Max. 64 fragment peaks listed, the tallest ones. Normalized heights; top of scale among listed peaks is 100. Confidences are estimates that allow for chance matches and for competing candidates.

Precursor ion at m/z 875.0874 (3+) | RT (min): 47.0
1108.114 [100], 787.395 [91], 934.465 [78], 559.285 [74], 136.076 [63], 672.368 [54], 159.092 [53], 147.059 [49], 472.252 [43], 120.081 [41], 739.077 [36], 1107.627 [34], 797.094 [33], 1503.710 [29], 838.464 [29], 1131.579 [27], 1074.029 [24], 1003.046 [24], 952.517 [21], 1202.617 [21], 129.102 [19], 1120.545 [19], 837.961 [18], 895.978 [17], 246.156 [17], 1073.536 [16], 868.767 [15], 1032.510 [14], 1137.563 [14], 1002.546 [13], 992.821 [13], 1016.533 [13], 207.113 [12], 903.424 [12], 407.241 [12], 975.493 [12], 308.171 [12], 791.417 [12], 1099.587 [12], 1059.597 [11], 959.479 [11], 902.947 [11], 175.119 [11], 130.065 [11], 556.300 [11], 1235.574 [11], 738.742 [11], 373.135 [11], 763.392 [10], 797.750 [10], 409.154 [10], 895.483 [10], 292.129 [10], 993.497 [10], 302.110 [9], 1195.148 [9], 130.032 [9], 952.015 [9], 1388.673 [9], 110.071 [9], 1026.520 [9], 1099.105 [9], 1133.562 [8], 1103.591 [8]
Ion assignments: y1 +R (175.119), y2 +A (246.156), y4 +PE (472.252), y5 +S (559.285), y6 +I (672.368), y7 +D (787.395), y8 +F (934.465), y9 +W (1120.545), y10 +D (1235.574), y17 2+ (959.479), y19 2+ +DL (1073.536), y20 2+ +Q (1137.563), b8 (975.493), b9 +G (1032.510), b10 +V (1131.579), b11 +A (1202.617), b13 +GE (1388.673), b14 +D (1503.710), a10 (1103.591), internal-YQ (292.129), internal-AGED (373.135), imm. F (120.081), imm. Y (136.076), imm. W (159.092), y19 2+ iso1 (1074.029)
Top hit: ADYQDLIRGVAGEDWFDISPEAR (99%)
Elemental formula: C116H171N31O39; Monoisotopic mass: 2622.2350 Da; Bond coverage: 16 of 22; From protein: Lysine--tRNA ligase (lysS, B2UQ97); Protein positions: 322-344; Protein's organism: Akkermansia muciniphila; Observed mass: 2622.240 Da

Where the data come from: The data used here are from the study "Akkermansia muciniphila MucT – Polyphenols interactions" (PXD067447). In terms of species, the sample is from Akkermansia muciniphila ATCC BAA-835. The sample: strain: MucT (ATCC BAA-835); material: cells; medium: basal medium; treatment: vehicle control; time: 21 h. The protease used was trypsin. The fragmentation method was HCD, and the measurements were made on Orbitrap Exploris 480.